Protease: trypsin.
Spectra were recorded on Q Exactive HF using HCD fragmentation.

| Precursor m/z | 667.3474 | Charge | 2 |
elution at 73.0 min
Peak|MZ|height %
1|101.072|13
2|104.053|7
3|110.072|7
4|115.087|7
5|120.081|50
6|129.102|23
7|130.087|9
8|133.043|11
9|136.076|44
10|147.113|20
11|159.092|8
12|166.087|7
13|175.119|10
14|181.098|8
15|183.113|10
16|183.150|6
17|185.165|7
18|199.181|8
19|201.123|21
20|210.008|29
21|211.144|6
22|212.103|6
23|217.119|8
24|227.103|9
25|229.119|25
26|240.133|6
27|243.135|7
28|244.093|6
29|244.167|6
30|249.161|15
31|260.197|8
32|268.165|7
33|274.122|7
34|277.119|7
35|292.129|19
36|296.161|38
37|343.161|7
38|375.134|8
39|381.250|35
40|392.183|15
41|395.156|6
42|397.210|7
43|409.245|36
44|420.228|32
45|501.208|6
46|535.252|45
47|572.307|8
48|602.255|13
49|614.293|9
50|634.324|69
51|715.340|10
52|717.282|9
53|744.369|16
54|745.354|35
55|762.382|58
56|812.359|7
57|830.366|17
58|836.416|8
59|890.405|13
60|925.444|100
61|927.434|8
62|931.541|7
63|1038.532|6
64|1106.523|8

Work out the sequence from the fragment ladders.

Precursor m/z = 667.3474, charge = 2+, neutral mass = 1332.680 Da.

Beginning at water plus a proton (19.018), read the y ions from the C-terminus:
y1 147.113: +128.095 = K
y2 260.197: +113.084 = L/I
y3 420.228: +160.031 = C(+57.02)
y4 535.252: +115.024 = D
y5 634.324: +99.072 = V
y6 762.382: +128.058 = Q
y7 925.444: +163.062 = Y
y8 1038.532: +113.088 = L/I
Last y -> MH+ (whole peptide): 295.16 = residues not identified by this step

b ions in order from the N-terminus, measured from a proton (1.007):
b? 296.161: +295.154 = residues not identified by this step
b? 409.245: +113.084 = L/I
b? 572.307: +163.062 = Y

Partial sequence: [295.154 Da]LYQVDC(+57.02)LK. L = Leu or Ile.

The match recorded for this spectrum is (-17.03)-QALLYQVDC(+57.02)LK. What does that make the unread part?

295.154 = (-17.03)-QAL (calculated 295.153)
The peptide's calculated mass is 1332.675 Da.

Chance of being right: 99%
Peak identities: y7 at 925.444, y5 at 634.324, y6 at 762.382, y4 at 535.252, Y immonium at 136.076, b3 at 296.161, b4 at 409.245, y6-NH3 at 745.354, a4 at 381.250, y3 at 420.228, y1-H2O at 129.102, y1 at 147.113, internal YQ at 292.129, y6-H2O at 744.369, Q immonium at 101.072, C(cam) immonium at 133.043, y1-NH3 at 130.087, y2 at 260.197, b5 at 572.307, internal VDC(+57.02) at 375.134, internal QVD at 343.161, a3 at 268.165, internal C(+57.02)L at 274.122, y8 at 1038.532